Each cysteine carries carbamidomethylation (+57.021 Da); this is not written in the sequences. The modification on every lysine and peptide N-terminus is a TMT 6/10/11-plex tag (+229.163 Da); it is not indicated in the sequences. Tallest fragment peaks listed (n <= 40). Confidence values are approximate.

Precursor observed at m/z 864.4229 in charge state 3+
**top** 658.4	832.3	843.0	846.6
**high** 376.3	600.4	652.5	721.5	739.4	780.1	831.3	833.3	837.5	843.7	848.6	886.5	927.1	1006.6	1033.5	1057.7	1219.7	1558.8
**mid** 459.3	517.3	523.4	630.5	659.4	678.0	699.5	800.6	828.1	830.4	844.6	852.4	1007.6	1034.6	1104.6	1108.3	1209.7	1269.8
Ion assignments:
y1+	376.3
y2+	523.4
y3+	652.5
y4+	739.4
y5+	886.5
y6+	1033.5
y6++	517.3
y7+	1104.6
y8+	1219.7
y12++	832.3
b4+	658.4
b8+	1057.7
b13+	1558.8
b13++	780.1
b15++	927.1
b11-H2O++	678.0
b10++ or a4+	630.5
b4+ iso1	659.4
y6+ iso1	1034.6
Candidates, best first:
  VLSEPSSQDSLDAFM(ox)SEM(ox)K 99%
Modified residues: oxidation on M15 and oxidation on M18
Mass error: -3.1 ppm
Share of listed intensity explained: 50%
Bond coverage: 11 of 18
From protein: Solute carrier family 4 (anion exchanger), member 1, adaptor protein (Slc4a1ap, E9PX68)
Position in protein: 472-490
Species: Mus musculus
Residues whose order the peaks leave open: V1-E4, P5-S7, D9-L11

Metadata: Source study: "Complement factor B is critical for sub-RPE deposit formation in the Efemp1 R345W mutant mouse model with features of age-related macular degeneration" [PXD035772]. The biological source of the sample is Mus musculus. Protein cleavage by trypsin. Mass spectrometer: Orbitrap Fusion Lumos. Fragmentation method: CID. Fragment m/z values are accurate only to about 0.5.